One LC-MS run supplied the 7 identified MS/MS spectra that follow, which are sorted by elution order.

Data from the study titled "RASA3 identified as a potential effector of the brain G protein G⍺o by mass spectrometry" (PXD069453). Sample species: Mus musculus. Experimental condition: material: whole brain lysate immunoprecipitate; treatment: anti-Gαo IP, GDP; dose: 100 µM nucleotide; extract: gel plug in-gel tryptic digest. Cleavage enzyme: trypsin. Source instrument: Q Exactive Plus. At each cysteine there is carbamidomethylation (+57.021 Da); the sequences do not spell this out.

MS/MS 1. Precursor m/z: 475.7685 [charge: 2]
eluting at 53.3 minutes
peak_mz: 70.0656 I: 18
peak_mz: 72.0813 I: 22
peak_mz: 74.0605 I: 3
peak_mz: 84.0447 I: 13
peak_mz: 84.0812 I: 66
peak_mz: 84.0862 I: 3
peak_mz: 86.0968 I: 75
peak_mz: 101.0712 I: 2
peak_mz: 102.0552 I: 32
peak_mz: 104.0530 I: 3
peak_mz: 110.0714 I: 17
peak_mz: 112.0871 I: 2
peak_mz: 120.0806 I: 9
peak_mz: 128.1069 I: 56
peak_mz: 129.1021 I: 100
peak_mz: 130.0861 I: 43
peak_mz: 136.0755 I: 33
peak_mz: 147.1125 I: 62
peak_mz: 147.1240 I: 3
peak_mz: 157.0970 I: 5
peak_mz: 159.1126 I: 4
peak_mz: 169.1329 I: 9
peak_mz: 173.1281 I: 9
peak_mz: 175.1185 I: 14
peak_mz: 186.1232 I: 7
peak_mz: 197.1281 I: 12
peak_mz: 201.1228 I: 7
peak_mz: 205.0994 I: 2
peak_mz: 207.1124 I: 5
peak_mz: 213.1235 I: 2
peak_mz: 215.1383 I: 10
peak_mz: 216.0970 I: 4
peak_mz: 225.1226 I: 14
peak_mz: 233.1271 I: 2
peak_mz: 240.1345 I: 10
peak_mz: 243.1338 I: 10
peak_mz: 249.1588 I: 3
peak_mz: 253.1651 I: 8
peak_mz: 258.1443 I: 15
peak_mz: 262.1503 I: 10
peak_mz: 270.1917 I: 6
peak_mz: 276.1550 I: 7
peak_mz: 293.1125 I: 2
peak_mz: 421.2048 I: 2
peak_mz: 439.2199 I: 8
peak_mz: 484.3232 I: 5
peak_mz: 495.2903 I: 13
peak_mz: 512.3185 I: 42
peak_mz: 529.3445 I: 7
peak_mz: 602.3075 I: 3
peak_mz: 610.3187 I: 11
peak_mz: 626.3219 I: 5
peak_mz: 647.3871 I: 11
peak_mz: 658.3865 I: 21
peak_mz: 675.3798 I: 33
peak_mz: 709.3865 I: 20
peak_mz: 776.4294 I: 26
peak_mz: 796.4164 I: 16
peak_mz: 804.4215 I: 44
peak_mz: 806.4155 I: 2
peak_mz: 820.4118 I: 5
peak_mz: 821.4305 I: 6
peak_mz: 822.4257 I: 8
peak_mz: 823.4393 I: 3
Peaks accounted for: 147.11: y1 +K, 276.16: y2 +E, 439.22: y3 +Y, 270.19: b2 +IR, 512.32: b4 +LE, 675.38: b5 +Y, 804.42: b6 +E, 129.10: y1-H2O, 130.09: y1-NH3, 258.14: y2-H2O, 421.20: y3-H2O, 820.41: y6-NH3, 253.17: b2-NH3, 495.29: b4-NH3, 484.32: a4, 647.39: a5, 776.43: a6, 84.04: E-H2O immonium, 84.08: K-NH3 immonium, 86.10: L/I immonium, 102.06: E immonium, 112.09: R-NH3 immonium, 136.08: Y immonium
Shortlist:
#1 IRLEYEK (strong)
Theoretical neutral mass: 949.5233 Da
Precursor error: -0.9 ppm
Explained intensity: 63%
Observed mass: 949.522 Da

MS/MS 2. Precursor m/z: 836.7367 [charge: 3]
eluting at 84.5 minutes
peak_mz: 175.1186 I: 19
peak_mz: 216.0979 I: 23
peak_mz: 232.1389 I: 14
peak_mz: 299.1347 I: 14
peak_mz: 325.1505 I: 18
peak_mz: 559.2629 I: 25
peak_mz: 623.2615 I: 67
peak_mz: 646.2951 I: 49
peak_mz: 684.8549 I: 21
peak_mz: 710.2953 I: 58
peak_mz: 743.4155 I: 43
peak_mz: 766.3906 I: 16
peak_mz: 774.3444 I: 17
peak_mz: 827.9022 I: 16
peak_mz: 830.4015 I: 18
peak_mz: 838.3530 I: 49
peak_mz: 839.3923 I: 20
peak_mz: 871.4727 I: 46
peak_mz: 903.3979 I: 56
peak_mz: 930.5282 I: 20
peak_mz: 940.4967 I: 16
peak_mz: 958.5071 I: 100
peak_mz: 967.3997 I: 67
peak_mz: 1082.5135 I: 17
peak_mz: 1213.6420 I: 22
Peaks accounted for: 175.12: y1 +R, 232.14: y2 +G, 623.26: y5 +PM(+15.99)M(+15.99), 710.30: y6 +S, 838.35: y7 +Q, 967.40: y8 +E, 743.42: b7, 871.47: b8 +Q, 958.51: b9 +S, 1213.64: b12 +PGT, 559.26: y5-CH4SO, 646.30: y6-CH4SO, 903.40: y8-CH4SO, 940.50: b9-H2O, 216.10: int QS
Shortlist:
#1 TARPFGIQSPGTSQIEQSPM(+15.99)M(+15.99)GR (strong)
Theoretical neutral mass: 2507.1897 Da
Precursor error: -0.6 ppm
Explained intensity: 79%
Observed mass: 2507.188 Da

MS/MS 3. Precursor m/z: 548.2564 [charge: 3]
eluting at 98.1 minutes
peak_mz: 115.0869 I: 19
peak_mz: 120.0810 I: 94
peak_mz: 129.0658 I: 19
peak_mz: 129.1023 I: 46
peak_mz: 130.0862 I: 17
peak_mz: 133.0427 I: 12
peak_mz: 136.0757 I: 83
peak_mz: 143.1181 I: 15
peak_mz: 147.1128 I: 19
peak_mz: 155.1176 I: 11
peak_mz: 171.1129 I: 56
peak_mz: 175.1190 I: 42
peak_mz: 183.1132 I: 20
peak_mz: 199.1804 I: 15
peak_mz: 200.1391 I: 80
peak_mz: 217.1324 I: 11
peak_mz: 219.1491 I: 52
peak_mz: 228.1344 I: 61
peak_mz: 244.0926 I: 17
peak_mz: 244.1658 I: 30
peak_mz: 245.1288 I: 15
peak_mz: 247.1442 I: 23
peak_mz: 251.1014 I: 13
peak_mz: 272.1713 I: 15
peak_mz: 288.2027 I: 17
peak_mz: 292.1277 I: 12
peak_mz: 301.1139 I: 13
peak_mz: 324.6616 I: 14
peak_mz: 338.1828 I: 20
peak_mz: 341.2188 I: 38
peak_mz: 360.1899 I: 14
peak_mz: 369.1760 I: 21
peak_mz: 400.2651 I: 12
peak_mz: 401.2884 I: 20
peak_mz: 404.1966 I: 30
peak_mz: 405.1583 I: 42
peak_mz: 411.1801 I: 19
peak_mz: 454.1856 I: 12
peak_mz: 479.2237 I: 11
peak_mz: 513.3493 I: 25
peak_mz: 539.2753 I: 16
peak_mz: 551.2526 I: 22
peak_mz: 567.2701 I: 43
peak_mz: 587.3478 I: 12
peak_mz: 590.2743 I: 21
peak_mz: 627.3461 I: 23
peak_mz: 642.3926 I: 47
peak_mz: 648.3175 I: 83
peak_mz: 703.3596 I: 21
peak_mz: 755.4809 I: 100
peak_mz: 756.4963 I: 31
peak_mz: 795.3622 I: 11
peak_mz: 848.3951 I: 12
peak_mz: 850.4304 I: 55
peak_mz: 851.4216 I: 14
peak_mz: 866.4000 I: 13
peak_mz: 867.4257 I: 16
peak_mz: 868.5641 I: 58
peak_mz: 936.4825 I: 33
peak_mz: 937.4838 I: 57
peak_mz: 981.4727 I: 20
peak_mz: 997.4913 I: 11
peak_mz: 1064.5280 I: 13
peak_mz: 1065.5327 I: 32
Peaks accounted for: 147.11: y1 +K, 244.17: y2 +P, 404.20: y3 +C, 648.32: y5 +PF, 324.66: y5^2, 848.40: y7 +AE, 454.19: b4, 567.27: b5 +I, 795.36: b7 +PM, 866.40: b8 +A, 130.09: y1-NH3, 129.10: a2, 539.28: a5, 405.16: int PFC, 411.18: int CHI, 120.08: F immonium, 133.04: C(cam) immonium
Shortlist:
#1 GVCHIPMAEPFCPK (very strong)
Theoretical neutral mass: 1641.7466 Da
Precursor error: +0.5 ppm
Explained intensity: 28%
Observed mass: 1641.747 Da

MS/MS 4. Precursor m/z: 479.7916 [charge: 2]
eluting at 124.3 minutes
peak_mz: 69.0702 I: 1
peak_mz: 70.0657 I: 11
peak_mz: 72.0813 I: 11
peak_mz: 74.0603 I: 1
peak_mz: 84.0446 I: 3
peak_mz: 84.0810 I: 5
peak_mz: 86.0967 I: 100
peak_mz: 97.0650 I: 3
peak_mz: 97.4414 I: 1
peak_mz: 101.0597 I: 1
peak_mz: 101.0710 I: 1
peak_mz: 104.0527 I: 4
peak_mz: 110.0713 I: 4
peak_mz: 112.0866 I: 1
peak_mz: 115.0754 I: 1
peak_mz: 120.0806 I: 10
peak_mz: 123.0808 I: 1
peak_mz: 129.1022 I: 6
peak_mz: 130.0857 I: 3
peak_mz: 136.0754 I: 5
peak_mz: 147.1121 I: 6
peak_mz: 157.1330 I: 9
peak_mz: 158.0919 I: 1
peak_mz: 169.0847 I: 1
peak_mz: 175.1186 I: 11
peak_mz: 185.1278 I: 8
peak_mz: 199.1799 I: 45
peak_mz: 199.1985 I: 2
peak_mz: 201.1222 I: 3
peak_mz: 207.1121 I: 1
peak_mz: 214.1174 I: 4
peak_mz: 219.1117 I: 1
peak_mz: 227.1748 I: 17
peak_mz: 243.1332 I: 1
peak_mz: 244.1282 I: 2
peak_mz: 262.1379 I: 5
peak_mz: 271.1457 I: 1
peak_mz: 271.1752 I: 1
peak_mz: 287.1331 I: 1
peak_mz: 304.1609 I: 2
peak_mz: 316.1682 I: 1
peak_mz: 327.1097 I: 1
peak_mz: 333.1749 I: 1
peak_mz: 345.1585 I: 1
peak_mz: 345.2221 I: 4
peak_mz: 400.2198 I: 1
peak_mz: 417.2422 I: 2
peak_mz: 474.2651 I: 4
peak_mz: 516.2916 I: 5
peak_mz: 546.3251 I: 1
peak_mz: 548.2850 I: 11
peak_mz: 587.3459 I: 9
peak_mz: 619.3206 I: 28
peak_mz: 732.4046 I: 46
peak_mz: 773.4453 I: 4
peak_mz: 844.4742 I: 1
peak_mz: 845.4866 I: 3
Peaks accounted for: 175.12: y1 +R, 304.16: y2 +E, 417.24: y3 +L, 548.29: y4 +M, 619.32: y5 +A, 732.40: y6 +I, 845.49: y7 +I, 227.17: b2 +LI, 158.09: y1-NH3, 287.13: y2-NH3, 400.22: y3-NH3, 199.18: a2, 157.13: int IA-CO, 185.13: int IA, 243.13: int LE, 316.17: int IAM, 84.04: E-H2O immonium, 86.10: L/I immonium, 104.05: M immonium, 112.09: R-NH3 immonium
Shortlist:
#1 LIIAMLER (very strong)
Theoretical neutral mass: 957.5681 Da
Precursor error: +0.5 ppm
Explained intensity: 70%
Observed mass: 957.569 Da

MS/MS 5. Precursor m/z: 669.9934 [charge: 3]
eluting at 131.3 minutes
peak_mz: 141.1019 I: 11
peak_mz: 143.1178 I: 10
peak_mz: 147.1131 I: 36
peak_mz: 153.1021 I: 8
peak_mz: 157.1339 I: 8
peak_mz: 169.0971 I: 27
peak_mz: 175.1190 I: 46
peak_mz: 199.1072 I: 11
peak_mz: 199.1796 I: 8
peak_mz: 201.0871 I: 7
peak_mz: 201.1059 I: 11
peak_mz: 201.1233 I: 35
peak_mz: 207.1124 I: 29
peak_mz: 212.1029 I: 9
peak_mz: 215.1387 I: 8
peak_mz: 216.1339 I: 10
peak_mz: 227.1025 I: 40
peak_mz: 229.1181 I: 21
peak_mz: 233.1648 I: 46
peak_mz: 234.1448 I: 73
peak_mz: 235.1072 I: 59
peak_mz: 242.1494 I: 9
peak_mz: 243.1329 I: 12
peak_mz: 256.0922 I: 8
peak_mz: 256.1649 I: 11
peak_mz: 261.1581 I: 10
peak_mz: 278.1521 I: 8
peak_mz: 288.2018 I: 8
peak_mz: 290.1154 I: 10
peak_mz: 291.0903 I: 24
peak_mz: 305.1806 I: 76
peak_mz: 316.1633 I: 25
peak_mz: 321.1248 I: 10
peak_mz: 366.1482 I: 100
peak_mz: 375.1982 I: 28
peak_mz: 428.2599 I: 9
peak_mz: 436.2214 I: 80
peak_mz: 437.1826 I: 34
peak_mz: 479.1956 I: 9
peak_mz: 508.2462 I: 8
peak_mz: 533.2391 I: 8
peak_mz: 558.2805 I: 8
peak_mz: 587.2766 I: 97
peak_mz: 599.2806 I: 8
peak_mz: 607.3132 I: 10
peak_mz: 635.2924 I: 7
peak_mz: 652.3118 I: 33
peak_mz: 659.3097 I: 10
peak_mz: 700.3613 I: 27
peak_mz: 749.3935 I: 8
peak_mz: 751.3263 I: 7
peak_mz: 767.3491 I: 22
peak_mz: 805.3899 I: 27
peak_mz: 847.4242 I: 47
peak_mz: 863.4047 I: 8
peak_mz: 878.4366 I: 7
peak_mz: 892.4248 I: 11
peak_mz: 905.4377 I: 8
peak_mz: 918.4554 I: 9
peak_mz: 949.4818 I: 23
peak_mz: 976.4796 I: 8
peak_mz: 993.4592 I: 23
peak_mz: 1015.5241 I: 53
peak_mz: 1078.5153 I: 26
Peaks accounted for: 175.12: y1 +R, 375.20: y3 +AE, 587.28: y5 +PD, 700.36: y6 +L, 847.42: y7 +F, 918.46: y8 +A, 1015.52: y9 +P, 767.35: b8, 316.16: int PAF
Shortlist:
#1 ANCGPPGLPEPAFLPDAER (strong)
Theoretical neutral mass: 2006.9520 Da
Precursor error: +3.2 ppm
Explained intensity: 24%
Observed mass: 2006.958 Da

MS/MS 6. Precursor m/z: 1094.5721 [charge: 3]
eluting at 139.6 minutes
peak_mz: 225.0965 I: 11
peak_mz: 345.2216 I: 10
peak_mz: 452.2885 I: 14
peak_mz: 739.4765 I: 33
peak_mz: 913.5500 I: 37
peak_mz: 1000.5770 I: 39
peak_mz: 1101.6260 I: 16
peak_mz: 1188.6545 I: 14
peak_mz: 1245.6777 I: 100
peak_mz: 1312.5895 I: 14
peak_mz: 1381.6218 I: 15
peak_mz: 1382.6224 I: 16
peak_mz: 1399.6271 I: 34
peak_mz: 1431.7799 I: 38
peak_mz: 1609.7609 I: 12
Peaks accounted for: 345.22: y3 +GIR, 739.48: y7, 913.55: y9 +SS, 1000.58: y10 +S, 1101.63: y11 +T, 1188.65: y12 +S, 1245.68: y13 +G, 1431.78: y15 +SV, 225.10: b2 +SH, 1312.59: b12, 1399.63: b13 +S, 1609.76: b15 +PI, 1381.62: b13-H2O, 452.29: int PIIQ, 1382.62: b13-H2O+i
Shortlist:
#1 SHPSLSTTNQQMSPIIQSVGSTSSSPALLGIR (strong)
Theoretical neutral mass: 3280.6722 Da
Precursor error: +6.8 ppm
Explained intensity: 100%
Observed mass: 3280.694 Da

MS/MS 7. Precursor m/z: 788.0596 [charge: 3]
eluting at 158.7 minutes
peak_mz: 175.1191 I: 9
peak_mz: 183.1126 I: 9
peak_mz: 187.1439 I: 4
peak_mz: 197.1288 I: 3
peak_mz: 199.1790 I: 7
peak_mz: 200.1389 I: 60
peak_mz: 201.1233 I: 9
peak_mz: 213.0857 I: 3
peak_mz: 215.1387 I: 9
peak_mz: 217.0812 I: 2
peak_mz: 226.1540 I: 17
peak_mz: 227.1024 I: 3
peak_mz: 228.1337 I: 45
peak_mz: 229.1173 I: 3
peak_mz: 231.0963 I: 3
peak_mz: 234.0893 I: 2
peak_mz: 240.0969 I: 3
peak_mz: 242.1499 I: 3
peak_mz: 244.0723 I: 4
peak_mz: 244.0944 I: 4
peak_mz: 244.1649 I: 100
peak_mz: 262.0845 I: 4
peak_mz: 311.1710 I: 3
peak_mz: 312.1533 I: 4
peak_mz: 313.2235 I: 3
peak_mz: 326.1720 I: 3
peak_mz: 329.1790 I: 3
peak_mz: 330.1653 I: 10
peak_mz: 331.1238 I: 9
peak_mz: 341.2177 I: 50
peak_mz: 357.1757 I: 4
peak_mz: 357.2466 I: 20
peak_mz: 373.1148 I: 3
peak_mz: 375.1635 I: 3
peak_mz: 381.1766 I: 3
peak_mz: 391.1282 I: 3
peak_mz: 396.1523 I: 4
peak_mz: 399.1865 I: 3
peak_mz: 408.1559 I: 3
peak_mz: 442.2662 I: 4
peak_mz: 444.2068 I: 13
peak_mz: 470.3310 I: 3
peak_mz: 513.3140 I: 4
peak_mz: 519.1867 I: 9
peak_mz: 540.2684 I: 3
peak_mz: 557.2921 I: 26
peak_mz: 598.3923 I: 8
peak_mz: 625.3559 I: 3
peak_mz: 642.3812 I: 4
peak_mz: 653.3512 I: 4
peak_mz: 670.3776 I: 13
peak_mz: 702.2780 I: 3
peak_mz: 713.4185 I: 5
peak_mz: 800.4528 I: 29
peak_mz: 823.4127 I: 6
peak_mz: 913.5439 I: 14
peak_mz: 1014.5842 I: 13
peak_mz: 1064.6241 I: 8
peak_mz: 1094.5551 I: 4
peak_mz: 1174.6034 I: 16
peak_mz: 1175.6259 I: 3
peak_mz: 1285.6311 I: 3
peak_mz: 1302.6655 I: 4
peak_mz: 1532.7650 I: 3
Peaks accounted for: 244.16: y2 +PK, 357.25: y3 +L, 470.33: y4 +L, 598.39: y5 +Q, 713.42: y6 +D, 800.45: y7 +S, 913.54: y8 +L, 1014.58: y9 +T, 1174.60: y10 +C, 1302.67: y11 +Q, 1532.77: y13 +TE, 228.13: b2 +NL, 341.22: b3 +I, 442.27: b4 +T, 557.29: b5 +D, 670.38: b6 +I, 226.15: y2-H2O, 1285.63: y11-NH3, 540.27: b5-NH3, 653.35: b6-NH3, 200.14: a2, 313.22: a3, 642.38: a6, 183.11: int LS-H2O, 187.14: int IT-CO, 197.13: int IT-H2O, 201.12: int LS, 213.09: int TE-H2O, 215.14: int IT, 217.08: int TD, 229.12: int DI, 231.10: int TE, 234.09: int CT-CO, 242.15: int QL, 244.09: int DQ, 262.08: int CT, 312.15: int ITD-H2O, 330.17: int ITD, 331.12: int SDQ, 357.18: int DQL, 373.11: int CTE-H2O, 391.13: int CTE, 444.21: int LSDQ, 519.19: int CTEQ
Shortlist:
#1 NLITDICTEQCTLSDQLLPK (very strong)
Theoretical neutral mass: 2361.1556 Da
Precursor error: +0.6 ppm
Explained intensity: 87%
Observed mass: 2361.157 Da